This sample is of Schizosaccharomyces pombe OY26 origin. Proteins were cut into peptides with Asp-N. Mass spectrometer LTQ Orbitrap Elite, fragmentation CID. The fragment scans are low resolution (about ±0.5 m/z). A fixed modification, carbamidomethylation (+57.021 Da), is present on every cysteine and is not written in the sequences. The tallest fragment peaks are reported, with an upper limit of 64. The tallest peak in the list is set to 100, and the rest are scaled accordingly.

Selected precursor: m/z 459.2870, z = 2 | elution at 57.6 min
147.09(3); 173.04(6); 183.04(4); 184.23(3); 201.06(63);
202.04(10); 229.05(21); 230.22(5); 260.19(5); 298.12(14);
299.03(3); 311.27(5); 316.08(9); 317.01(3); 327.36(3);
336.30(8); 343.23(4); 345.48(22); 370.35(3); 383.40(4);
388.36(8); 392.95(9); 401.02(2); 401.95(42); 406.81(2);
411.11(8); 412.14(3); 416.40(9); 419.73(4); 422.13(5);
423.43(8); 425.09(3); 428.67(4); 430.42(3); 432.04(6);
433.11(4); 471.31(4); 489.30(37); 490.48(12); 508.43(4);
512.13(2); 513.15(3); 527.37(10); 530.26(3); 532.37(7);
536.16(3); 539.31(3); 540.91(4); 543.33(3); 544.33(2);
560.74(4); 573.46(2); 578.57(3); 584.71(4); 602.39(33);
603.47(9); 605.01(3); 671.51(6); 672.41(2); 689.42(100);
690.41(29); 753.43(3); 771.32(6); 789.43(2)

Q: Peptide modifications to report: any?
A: No, none to report.

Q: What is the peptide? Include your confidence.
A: DLSITKLK
ID confidence: near certain
Competing matches: none close

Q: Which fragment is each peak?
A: 147.09 is y1, 201.06 is a2, 229.05 is b2, 260.19 is y2, 298.12 is b3-H2O, 316.08 is b3, 336.30 is y6-H2O^2+, 345.48 is y6^2+, 388.36 is y3, 392.95 is y7-H2O^2+, 401.95 is y7^2+, 411.11 is b4-H2O, 471.31 is y4-H2O, 489.30 is y4, 490.48 is y4 iso1, 530.26 is b5, 602.39 is y5, 603.47 is y5 iso1, 671.51 is y6-H2O, 689.42 is y6, 690.41 is y6 iso1, 753.43 is b7-H2O

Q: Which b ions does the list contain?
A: b2, b3 and b5.

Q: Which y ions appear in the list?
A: y1, y2, y3, y4, y5, y6 and y7.